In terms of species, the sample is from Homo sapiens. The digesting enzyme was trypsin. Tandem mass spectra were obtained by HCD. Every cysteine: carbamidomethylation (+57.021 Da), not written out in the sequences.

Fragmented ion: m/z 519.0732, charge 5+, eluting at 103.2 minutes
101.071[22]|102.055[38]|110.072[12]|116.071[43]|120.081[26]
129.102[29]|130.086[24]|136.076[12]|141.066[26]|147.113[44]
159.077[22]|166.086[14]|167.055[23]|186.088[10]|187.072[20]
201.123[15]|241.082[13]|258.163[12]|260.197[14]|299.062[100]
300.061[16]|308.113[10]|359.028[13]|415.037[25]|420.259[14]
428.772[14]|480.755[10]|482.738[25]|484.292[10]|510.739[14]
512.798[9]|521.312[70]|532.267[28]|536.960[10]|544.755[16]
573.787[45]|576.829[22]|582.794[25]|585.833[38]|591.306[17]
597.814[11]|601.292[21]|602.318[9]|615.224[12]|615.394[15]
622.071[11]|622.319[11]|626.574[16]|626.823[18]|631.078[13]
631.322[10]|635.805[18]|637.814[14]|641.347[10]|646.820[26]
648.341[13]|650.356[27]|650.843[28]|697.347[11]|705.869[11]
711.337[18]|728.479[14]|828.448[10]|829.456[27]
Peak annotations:
147.11 → y(1)
260.20 → y(2)
615.39 → y(5)
728.48 → y(6)
428.77 → y(7)^2+
521.31 → y(9)^2+
585.83 → y(10)^2+
650.36 → y(11)^2+
187.07 → b(2)
482.74 → b(8)^2+
532.27 → b(9)^2+
582.79 → b(10)^2+
646.82 → b(11)^2+
711.34 → b(12)^2+
129.10 → y(1)-H2O
130.09 → y(1)-NH3
420.26 → y(7)-NH3^2+
484.29 → y(8)-NH3^2+
512.80 → y(9)-NH3^2+
576.83 → y(10)-H2O^2+
641.35 → y(11)-H2O^2+
705.87 → y(12)-NH3^2+
573.79 → b(10)-H2O^2+
637.81 → b(11)-H2O^2+
159.08 → a(2)
186.09 → int(GQ)
201.12 → int(VT)
101.07 → Imm-Q
102.06 → Imm-E
110.07 → Imm-H
Sequence: ADLDHQRQVTQEEGQQLARQLK, probability 0.99
Modifications: none; Elemental formula: C107H179N37O38; Calculated mass: 2590.3212 Da; Intensity explained: 52%; Protein's organism: Homo sapiens; Measured neutral mass: 2590.330 Da; Order not fixed by the main ion series: A1-D2, L3-Q8, G14-Q15, A18-Q20